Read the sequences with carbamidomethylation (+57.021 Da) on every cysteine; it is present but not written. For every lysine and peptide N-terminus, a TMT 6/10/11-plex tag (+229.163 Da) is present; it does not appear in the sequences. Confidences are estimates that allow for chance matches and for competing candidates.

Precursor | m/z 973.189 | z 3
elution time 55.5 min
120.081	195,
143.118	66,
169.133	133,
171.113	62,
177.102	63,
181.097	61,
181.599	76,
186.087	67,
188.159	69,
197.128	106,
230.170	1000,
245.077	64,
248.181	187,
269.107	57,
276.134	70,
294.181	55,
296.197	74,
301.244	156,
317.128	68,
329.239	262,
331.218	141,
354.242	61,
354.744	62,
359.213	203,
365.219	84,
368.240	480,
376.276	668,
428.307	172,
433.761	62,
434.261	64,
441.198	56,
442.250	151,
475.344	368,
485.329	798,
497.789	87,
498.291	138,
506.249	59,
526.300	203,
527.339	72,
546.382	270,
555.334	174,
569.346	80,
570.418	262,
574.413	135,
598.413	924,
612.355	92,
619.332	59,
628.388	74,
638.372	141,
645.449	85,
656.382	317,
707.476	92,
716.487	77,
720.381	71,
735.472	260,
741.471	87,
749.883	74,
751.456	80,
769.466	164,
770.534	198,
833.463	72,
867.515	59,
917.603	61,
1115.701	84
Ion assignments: 376.276 [y1] | 475.344 [y2] | 546.382 [y3] | 645.449 [y4] | 716.487 [y5] | 329.239 [b1] | 428.307 [b2] | 485.329 [b3] | 598.413 [b4] | 735.472 [b5] | 368.240 [b5++] | 433.761 [b6++] | 497.789 [b7++] | 526.300 [b8++] | 638.372 [y10-NH3++] | 301.244 [a1] | 570.418 [a4] | 707.476 [a5] | 143.118 [int. GI-CO] | 171.113 [int. GI] | 186.087 [int. QG] | 245.077 [int. DE] | 269.107 [int. HM] | 276.134 [int. GFA] | 317.128 [int. MQG] | 120.081 [imm. F] | 230.170 [cleaved tag] | 434.261 [b6++ M+1]
Peptide matches:
  VVGIHMQGIGCDEMLQGFAVAVK	very high
Cleavages seen: 13 of 22; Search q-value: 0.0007; Organism: Rattus norvegicus; Measured neutral mass: 2916.545 Da

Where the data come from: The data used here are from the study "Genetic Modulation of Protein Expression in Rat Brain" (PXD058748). Organism(s): Rattus norvegicus. Enzyme: trypsin. The fragmentation method was HCD, and the measurements were made on Orbitrap Fusion.